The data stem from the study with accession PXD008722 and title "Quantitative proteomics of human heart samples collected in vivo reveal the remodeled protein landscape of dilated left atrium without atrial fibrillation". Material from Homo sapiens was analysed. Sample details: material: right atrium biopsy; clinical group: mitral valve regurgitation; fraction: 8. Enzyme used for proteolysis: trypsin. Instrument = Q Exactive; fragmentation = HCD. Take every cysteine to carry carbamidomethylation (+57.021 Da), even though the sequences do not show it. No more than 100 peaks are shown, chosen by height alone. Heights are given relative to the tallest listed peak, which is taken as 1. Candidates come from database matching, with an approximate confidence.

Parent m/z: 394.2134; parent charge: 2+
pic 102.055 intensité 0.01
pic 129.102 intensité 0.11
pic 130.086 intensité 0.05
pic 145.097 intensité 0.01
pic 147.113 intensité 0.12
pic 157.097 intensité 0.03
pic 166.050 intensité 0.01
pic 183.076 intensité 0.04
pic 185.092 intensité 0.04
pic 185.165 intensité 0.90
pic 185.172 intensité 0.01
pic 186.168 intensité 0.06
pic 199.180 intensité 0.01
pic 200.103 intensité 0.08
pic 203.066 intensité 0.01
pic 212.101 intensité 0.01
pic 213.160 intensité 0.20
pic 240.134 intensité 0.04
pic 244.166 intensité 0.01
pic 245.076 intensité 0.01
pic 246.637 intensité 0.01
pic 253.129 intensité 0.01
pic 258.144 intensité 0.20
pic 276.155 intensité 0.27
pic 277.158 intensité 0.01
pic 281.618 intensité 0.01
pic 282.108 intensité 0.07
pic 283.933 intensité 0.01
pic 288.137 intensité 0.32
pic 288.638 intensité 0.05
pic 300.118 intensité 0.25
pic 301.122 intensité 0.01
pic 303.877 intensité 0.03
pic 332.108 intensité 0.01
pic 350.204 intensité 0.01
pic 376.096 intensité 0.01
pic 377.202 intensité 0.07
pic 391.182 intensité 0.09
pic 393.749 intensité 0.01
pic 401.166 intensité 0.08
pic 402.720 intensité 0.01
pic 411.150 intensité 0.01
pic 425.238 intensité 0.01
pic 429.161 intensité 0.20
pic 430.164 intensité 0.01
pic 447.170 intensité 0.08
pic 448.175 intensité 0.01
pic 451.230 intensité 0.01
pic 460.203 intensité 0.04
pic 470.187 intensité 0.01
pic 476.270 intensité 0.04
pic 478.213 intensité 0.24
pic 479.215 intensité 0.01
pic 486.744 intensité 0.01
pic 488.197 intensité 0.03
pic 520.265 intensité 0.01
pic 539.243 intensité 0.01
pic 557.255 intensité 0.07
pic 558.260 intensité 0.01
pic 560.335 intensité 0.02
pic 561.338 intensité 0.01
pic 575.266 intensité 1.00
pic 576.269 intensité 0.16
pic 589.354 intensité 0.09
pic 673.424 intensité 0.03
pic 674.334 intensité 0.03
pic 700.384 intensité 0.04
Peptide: LVPSDEK (prob. 99%)
Mods: none
Mass error: -0.1 ppm
Bonds covered: 6 of 6
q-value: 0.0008
Protein match: Titin (TTN, Q8WZ42)
Residues: 4326-4332
Organism: Homo sapiens
Observed mass: 786.412 Da
Residues the ladder does not order: none
Peak annotations:
102.06: Imm-E
129.10: y1-H2O
130.09: y1-NH3
147.11: y1
157.10: internal PS-CO
185.09: internal PS
185.17: a2
186.17: a2 13C
203.07: internal SD
213.16: b2
245.08: internal DE
258.14: y2-H2O
276.16: y2
277.16: y2 13C
282.11: internal PSD-H2O
288.14: y5^2
288.64: y5^2 13C
300.12: internal PSD
301.12: internal PSD 13C
332.11: internal SDE
391.18: y3
429.16: internal PSDE
430.16: internal PSDE 13C
460.20: y4-H2O
478.21: y4
479.22: y4 13C
557.26: y5-H2O
558.26: y5-H2O 13C
575.27: y5
576.27: y5 13C
674.33: y6